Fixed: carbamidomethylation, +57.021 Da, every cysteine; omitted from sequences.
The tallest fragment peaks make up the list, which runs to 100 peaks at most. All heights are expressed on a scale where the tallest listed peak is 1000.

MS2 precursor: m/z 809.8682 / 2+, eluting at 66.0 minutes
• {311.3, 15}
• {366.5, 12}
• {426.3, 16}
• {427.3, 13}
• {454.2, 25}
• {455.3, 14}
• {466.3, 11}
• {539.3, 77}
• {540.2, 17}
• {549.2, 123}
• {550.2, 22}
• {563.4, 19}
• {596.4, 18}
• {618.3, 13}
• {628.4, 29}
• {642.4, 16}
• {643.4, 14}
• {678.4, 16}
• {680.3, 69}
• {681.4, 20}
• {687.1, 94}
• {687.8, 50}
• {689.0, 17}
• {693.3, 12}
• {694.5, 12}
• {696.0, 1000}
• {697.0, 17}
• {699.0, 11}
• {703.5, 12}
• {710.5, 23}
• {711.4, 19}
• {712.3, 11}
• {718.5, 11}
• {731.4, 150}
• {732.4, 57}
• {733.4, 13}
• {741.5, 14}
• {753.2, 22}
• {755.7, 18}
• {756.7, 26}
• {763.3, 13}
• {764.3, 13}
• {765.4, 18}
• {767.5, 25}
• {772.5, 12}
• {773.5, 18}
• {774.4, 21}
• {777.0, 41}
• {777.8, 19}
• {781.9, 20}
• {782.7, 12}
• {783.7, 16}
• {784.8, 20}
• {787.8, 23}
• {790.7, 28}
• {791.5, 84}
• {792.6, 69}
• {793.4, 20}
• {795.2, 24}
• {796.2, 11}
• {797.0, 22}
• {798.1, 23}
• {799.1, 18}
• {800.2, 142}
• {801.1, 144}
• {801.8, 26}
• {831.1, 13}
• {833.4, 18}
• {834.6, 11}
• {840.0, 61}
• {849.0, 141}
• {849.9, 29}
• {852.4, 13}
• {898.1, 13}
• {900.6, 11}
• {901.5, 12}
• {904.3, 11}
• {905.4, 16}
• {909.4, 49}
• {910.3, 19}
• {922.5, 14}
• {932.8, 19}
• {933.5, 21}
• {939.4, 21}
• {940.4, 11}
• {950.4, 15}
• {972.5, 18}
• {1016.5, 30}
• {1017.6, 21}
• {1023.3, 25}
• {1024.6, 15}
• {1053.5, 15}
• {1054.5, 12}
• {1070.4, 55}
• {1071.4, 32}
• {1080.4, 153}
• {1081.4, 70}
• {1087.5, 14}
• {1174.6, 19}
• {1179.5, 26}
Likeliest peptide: LDPNVGNGGDMPNYR
ID confidence: 0.99
PTMs: none; Chemical formula: C67H103N21O24S; Monoisotopic mass: 1617.7206 Da; Error: +0.8 ppm; Share of listed intensity explained: 49%; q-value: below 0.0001; Neutral mass: 1617.722 Da
Fragment assignments: y4 at 549.2, y5 at 680.3, y6 at 795.2, y8 at 909.4, y10 at 1080.4, y11 at 1179.5, y13++ at 696.0, b5 at 539.3, b7 at 710.5, b8 at 767.5, b10 at 939.4, b11 at 1070.4, parent-H2O++ at 801.1, b5 isotope at 540.2, y4 isotope at 550.2, y5 isotope at 681.4, y6 isotope at 796.2, y8 isotope at 910.3, b10 isotope at 940.4, b11 isotope at 1071.4, y10 isotope at 1081.4

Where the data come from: The sample derives from Magallana gigas. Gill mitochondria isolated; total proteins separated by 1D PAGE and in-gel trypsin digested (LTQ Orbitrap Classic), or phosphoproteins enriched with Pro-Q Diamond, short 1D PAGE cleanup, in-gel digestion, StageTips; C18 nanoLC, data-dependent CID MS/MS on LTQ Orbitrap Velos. Sample details: material: gill mitochondria; extract: phosphoprotein-enriched mitochondrial proteins. Protease used: trypsin. The spectra were recorded with CID fragmentation. Fragments were measured at unit resolution, so match them within 0.5 m/z.